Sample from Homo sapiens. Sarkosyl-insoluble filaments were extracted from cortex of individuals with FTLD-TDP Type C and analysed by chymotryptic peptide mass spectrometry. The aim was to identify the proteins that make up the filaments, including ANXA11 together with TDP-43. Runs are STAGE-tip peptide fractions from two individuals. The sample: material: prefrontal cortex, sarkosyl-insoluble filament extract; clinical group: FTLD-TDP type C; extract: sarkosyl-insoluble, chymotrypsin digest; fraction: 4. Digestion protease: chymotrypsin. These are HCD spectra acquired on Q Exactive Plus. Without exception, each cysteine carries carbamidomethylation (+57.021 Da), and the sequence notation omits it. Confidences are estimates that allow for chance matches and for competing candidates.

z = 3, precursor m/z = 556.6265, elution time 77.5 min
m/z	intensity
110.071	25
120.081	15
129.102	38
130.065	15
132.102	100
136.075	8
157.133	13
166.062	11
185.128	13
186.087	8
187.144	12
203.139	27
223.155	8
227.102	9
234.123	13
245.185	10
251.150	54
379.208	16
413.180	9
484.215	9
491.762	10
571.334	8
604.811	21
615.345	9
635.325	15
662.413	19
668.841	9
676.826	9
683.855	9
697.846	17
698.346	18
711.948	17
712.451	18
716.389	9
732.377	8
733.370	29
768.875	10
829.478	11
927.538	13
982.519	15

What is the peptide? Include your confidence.
LHQQQPLHPEWAAL [very high, 99%]

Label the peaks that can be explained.
110.071 (Imm-H) | 132.102 (y1) | 185.128 (y2-H2O) | 203.139 (y2) | 223.155 (a2) | 227.102 (int(PE)) | 251.150 (b2) | 379.208 (b3) | 413.180 (int(PEW)) | 484.215 (int(PEWA)) | 491.762 (b8^2+) | 604.811 (b10^2+) | 635.325 (b5) | 697.846 (b11^2+) | 698.346 (b11^2+ M+1) | 732.377 (b6) | 733.370 (b12^2+) | 982.519 (b8)